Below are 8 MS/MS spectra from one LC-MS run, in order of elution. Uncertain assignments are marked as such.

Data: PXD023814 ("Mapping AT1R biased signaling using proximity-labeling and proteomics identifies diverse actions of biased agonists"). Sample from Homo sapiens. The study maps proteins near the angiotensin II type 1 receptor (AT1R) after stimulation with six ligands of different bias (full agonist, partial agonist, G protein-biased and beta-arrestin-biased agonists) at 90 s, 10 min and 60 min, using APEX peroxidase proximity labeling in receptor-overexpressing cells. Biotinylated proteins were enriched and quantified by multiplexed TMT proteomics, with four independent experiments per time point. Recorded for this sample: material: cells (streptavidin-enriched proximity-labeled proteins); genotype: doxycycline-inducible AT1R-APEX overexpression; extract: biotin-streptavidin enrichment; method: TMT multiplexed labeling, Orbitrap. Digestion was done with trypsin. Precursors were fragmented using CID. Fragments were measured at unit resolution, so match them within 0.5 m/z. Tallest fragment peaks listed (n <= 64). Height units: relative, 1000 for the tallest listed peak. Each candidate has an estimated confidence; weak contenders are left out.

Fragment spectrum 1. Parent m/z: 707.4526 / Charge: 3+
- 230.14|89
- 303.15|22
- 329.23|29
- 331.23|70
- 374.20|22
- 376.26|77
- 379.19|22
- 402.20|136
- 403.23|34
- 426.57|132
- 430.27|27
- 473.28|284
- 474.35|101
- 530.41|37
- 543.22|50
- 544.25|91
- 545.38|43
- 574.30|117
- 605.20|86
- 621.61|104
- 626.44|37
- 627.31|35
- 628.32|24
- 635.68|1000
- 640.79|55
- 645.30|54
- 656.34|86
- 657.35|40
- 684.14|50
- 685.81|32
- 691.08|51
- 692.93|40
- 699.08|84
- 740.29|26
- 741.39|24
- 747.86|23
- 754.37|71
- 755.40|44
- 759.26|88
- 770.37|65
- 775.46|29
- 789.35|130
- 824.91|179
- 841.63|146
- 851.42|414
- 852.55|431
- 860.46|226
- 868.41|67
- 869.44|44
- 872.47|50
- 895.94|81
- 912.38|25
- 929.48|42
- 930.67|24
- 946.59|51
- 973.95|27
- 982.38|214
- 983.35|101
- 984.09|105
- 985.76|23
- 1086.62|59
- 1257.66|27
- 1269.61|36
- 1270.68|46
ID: [TMT6plex]-TAPGALTAK[TMT6plex]PPLAPK[TMT6plex] [99%]
Modified residues: a TMT 6/10/11-plex tag on the N-terminus, a TMT 6/10/11-plex tag on K9 and a TMT 6/10/11-plex tag on K15
Precursor error: +1.0 ppm
Residues the ladder does not order: P3-L6
Labelled peaks: 635.68 [b9^2], 851.42 [y6], 473.28 [y2], 860.46 [y13^2], 824.91 [b13^2], 841.63 [b7], 402.20 [b2], 426.57 [y6^2], 789.35 [b12^2], 474.35 [y2 M+1], 544.25 [y3], 605.20 [y7^2], 895.94 [y14^2], 376.26 [y1], 754.37 [y5], 331.23 [b1], 691.08 [y9^2], 684.14 [b10^2], 755.40 [y5 M+1], 545.38 [y3 M+1], 1269.61 [b9], 403.23 [b2 M+1], 329.23 [y4^2], 740.29 [b6], 912.38 [b8], 374.20 [a2], 303.15 [a1]

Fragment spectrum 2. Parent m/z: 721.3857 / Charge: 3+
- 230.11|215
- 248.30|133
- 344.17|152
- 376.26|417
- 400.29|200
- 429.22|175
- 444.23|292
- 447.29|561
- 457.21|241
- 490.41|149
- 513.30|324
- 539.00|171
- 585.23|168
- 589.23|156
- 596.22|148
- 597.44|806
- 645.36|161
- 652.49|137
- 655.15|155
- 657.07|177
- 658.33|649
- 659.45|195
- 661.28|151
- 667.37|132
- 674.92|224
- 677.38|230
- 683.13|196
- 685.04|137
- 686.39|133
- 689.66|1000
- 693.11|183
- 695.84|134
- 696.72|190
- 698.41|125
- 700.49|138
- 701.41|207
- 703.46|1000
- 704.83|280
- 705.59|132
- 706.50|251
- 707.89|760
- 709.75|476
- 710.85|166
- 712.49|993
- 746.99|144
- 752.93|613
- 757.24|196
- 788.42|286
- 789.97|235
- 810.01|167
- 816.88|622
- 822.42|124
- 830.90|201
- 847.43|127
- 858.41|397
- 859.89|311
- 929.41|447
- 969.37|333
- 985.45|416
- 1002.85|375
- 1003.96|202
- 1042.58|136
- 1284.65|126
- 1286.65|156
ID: [TMT6plex]-VDVDVPDVNIEGPDAK[TMT6plex] plus a sodium ion in place of a proton (+21.982 Da), site not determined [90%]
Labelled peaks: 703.46 [y11^2], 597.44 [y9^2], 658.33 [b4], 752.93 [y12^2], 447.29 [y2], 376.26 [y1], 858.41 [b14^2], 969.37 [b7], 859.89 [y14^2], 444.23 [b2], 789.97 [b13^2], 659.45 [b4 M+1], 655.15 [y10^2]

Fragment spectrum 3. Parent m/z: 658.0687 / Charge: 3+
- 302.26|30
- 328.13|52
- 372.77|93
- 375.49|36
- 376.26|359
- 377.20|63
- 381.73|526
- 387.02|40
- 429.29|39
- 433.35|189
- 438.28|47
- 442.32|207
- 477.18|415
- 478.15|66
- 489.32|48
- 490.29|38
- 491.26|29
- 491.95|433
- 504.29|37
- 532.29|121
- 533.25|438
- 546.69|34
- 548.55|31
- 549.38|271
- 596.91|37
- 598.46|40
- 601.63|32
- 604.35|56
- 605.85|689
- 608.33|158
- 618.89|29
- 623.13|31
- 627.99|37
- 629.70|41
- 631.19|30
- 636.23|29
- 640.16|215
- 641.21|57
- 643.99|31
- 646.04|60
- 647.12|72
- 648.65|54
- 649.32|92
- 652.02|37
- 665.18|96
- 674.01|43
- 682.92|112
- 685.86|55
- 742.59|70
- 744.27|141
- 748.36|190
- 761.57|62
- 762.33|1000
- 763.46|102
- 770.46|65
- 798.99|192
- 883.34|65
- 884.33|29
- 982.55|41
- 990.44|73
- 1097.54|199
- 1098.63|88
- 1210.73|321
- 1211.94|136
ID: [TMT6plex]-VLNLTLVDLPGMTK[TMT6plex] [99%]
Modified residues: a TMT 6/10/11-plex tag on the N-terminus and a TMT 6/10/11-plex tag on K14
Precursor error: -0.1 ppm
Termini: one end was not made by the enzyme
Residues the ladder does not order: V1-L2, N3-T5, L6-V7
Labelled peaks: 762.33 [y5], 605.85 [b9^2], 381.73 [y5^2], 491.95 [b7^2], 477.18 [y2], 376.26 [y1], 1210.73 [b9], 549.38 [b8^2], 442.32 [b2], 1097.54 [b8], 798.99 [b13^2], 748.36 [b12^2], 608.33 [y3], 744.27 [y5-18], 682.92 [b11^2], 763.46 [y5 M+1], 665.18 [y4], 1098.63 [b8 M+1], 990.44 [y7], 478.15 [y2 M+1], 770.46 [b5], 377.20 [y1 M+1], 438.28 [y6^2], 982.55 [b7]

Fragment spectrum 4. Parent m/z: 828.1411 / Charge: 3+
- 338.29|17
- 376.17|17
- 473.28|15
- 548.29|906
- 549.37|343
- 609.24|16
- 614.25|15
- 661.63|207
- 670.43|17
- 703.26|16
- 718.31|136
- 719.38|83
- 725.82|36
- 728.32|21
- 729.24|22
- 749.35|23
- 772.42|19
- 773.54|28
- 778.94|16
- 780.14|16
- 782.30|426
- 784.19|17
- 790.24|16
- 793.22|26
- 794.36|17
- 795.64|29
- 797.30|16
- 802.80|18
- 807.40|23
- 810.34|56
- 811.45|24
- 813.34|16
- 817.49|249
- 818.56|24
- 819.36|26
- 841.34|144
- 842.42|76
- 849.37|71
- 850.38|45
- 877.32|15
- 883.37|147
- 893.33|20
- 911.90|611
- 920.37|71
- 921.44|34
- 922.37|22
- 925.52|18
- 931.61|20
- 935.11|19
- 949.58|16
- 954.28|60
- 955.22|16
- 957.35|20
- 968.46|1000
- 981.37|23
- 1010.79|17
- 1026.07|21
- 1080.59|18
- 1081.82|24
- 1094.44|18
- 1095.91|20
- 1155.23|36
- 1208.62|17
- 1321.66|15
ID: [TMT6plex]-VADVNLPAAQLQIAMGIPLYR [99%]
Modified residues: a TMT 6/10/11-plex tag on the N-terminus
Precursor error: +1.4 ppm
Termini: one end was not made by the enzyme
Residues the ladder does not order: V1-N5, P7-L11, Q12-I13, P18-R21
Labelled peaks: 968.46 [b17^2], 548.29 [y4], 911.90 [b16^2], 782.30 [b13^2], 549.37 [y4 M+1], 817.49 [b14^2], 661.63 [b11^2], 883.37 [b15^2], 841.34 [b6], 718.31 [y6], 719.38 [y6 M+1], 842.42 [b6 M+1], 849.37 [y7], 850.38 [y7 M+1], 728.32 [b5]

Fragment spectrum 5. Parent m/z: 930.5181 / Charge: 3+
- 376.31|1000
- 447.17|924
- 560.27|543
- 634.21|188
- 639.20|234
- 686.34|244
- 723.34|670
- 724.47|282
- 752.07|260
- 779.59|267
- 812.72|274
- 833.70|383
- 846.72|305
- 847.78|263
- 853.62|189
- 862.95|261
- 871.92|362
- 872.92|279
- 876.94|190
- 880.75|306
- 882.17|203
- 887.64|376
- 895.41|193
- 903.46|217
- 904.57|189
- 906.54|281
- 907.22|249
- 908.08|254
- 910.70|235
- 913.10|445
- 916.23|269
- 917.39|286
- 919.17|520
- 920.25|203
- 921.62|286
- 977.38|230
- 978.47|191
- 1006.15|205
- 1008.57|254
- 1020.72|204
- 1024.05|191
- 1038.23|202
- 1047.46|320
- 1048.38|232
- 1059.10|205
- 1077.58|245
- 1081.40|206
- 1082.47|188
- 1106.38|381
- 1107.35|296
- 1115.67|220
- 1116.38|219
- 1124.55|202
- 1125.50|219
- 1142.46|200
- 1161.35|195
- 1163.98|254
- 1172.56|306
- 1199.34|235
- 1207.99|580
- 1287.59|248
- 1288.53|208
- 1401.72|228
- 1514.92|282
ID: TLETYQQLFYLLQTNPLYLAK[TMT6plex] [99%]
Modified residues: a TMT 6/10/11-plex tag on K21
Precursor error: +2.5 ppm
Residues the ladder does not order: T1-L8, L11-T14, N15-L17
Labelled peaks: 376.31 [y1], 447.17 [y2], 723.34 [y4], 1207.99 [b20^2], 560.27 [y3], 833.70 [y12^2], 1106.38 [b18-18^2 or b9-18], 871.92 [b14^2], 1047.46 [y7], 1172.56 [b19^2], 724.47 [y4 M+1], 862.95 [b14-18^2], 752.07 [y11^2], 907.22 [y13^2], 1287.59 [b10], 686.34 [y10-18^2], 1048.38 [y7 M+1], 977.38 [b8], 1115.67 [b18^2], 1288.53 [b10 M+1], 1124.55 [b9]

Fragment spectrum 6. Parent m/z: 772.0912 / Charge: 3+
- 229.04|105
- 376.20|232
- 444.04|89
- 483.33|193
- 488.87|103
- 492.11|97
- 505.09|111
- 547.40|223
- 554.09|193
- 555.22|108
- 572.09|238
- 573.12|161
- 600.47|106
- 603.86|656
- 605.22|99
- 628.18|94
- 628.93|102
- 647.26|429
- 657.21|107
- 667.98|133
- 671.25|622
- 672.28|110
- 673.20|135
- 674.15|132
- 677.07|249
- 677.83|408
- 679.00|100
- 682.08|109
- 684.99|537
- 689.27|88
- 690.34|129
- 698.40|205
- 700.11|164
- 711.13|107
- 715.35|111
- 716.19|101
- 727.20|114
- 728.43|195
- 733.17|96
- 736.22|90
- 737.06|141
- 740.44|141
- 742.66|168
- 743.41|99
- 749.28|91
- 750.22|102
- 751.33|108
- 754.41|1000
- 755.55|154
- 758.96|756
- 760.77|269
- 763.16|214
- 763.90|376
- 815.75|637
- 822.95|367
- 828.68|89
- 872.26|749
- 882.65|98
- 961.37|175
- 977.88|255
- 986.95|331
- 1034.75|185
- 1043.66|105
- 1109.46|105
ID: [TMT6plex]-TLETYQQLFYLLQTNPL [90%]
Modified residues: a TMT 6/10/11-plex tag on the N-terminus
Precursor error: +2.5 ppm
Termini: one end was not made by the enzyme
Residues the ladder does not order: T1-L8, P16-L17
Labelled peaks: 758.96 [b10^2], 872.26 [b12^2], 603.86 [b8^2], 815.75 [b11^2], 684.99 [y6], 677.83 [b9^2], 986.95 [b14^2], 572.09 [y5], 554.09 [y5-18], 961.37 [y8], 229.04 [y2], 1043.66 [b15^2], 444.04 [y4]

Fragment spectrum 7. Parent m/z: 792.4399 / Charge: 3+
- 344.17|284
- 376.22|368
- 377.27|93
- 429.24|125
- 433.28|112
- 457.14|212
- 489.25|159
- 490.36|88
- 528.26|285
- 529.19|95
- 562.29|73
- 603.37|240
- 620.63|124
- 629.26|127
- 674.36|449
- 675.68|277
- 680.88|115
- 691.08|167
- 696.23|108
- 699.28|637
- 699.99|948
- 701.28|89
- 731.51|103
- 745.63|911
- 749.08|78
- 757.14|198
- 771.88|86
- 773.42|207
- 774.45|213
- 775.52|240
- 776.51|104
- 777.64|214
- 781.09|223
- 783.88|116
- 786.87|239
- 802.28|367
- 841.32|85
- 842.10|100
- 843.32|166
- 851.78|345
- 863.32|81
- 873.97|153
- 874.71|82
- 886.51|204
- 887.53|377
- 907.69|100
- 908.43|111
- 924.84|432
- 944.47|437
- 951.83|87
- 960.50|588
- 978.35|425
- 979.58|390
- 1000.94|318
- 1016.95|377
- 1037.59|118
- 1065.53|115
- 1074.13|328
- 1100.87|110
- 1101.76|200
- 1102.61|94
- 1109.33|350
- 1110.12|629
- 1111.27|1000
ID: [TMT6plex]-NLATAYDNFVELVANLK[TMT6plex] and a sodium ion in place of a proton (+21.982 Da), position not fixed by the fragments [90%]
Labelled peaks: 745.63 [b11^2], 699.28 [y10^2], 960.50 [y15^2 or b7-18], 674.36 [y4], 944.47 [b15^2], 924.84 [y14^2], 978.35 [b7], 1016.95 [y16^2], 376.22 [y1], 802.28 [b12^2], 851.78 [b13^2], 1000.94 [b16^2], 528.26 [b3], 344.17 [b1], 603.37 [y3], 457.14 [b2], 773.42 [y5], 886.51 [y6], 757.14 [y11^2], 489.25 [y2], 873.97 [y13^2], 629.26 [b4], 429.24 [a2], 1037.59 [y7], 529.19 [b3 M+1], 377.27 [y1 M+1]

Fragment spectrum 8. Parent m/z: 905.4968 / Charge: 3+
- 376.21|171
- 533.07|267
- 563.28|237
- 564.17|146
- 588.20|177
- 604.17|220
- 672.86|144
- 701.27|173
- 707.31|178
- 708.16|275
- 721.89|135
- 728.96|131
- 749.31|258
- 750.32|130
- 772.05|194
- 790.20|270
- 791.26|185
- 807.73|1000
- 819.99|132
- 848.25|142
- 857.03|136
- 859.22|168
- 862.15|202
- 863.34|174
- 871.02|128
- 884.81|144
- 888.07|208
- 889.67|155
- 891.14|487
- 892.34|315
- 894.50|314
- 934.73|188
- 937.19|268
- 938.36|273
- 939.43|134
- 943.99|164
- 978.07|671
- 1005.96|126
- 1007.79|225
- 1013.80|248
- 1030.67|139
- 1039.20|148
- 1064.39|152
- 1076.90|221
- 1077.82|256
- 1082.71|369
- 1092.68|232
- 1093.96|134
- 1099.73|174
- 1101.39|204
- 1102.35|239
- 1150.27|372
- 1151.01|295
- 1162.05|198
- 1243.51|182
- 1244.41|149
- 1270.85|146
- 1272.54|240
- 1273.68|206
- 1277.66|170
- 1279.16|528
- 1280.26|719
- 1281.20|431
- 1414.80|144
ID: none found